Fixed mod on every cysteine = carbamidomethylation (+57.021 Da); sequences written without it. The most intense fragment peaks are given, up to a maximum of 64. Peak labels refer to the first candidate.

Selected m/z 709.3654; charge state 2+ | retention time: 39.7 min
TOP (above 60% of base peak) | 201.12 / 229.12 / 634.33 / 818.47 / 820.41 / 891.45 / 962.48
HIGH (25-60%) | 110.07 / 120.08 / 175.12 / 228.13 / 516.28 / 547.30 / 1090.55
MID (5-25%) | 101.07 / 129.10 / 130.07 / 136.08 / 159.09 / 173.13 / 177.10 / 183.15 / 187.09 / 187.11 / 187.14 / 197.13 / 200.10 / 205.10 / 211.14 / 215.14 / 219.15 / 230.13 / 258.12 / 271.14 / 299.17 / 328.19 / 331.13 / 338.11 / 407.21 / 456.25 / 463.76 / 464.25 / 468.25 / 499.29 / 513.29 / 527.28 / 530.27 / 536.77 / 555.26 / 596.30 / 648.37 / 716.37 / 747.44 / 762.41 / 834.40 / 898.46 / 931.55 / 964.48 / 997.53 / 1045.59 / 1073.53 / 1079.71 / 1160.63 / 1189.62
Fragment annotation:
mz,ion
175.12,y1 +R
547.30,y4 +PFQ
634.33,y5 +S
820.41,y6 +W
891.45,y7 +A
962.48,y8 +A
1090.55,y9 +Q
1189.62,y10 +V
229.12,b2 +DI
328.19,b3 +V
456.25,b4 +Q
527.28,b5 +A
530.27,y4-NH3
1073.53,y9-NH3
536.77,y9-H2O++
201.12,a2
499.29,a5
200.10,int QA
228.13,int VQ
230.13,int AW-CO
258.12,int AW
271.14,int QAA
299.17,int VQA
101.07,Q immonium
120.08,F immonium
159.09,W immonium
Sequence: DIVQAAWSPFQR
Probability: 99%
Error: +0.9 ppm
Intensity explained: 64%
Observed mass: 1416.716 Da
Order not fixed by the main ion series: D1-I2, P9-Q11

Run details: Sample source (organism): Homo sapiens. Sample conditions: run type: fraction series; strain: Hep3B; material: cells; health: hepatocellular carcinoma; method: Q Exactive, data-dependent LC-MS/MS; fraction: fraction 15. The fragmentation method was HCD.